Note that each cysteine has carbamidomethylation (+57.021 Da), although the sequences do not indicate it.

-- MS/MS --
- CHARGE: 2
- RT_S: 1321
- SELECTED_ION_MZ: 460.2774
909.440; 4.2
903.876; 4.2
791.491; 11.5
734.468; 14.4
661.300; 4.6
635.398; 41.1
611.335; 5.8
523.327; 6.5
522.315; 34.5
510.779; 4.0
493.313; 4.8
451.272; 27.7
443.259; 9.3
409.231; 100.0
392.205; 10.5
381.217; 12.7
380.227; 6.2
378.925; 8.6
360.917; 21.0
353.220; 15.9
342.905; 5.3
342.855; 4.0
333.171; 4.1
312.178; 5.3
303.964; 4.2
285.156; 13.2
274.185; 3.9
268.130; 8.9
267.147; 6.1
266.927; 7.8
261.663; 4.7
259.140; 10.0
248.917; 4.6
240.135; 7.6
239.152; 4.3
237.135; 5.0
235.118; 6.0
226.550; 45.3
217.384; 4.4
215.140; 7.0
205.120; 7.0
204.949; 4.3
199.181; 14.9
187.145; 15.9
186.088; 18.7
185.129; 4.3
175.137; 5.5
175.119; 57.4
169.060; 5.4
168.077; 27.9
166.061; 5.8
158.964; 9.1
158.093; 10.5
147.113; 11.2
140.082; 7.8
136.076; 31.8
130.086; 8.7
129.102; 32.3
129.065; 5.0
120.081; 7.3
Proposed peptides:
  QGVLLPHR	99%
Modified residues: none
Calculated monoisotopic mass: 918.5399 Da
Precursor error: +0.3 ppm
Neutral mass: 918.540 Da
Explained peaks: y1 at 175.119, y2 at 312.178, y3 at 409.231, y4 at 522.315, y4++ at 261.663, y5 at 635.398, y6 at 734.468, y7 at 791.491, b2 at 186.088, b3 at 285.156, y3-NH3 at 392.205, b2-H2O at 168.077, b2-NH3 at 169.060, b3-H2O at 267.147, b3-NH3 at 268.130, b4-H2O at 380.227, b4-NH3 at 381.217, b5-H2O at 493.313, a2 at 158.093, precursor-H2O++ at 451.272, int. PH at 235.118

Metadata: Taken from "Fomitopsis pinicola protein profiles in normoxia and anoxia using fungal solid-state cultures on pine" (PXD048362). Sample species: Fomitopsis pinicola. The protease used was trypsin. The peptides were measured on Orbitrap Exploris 480.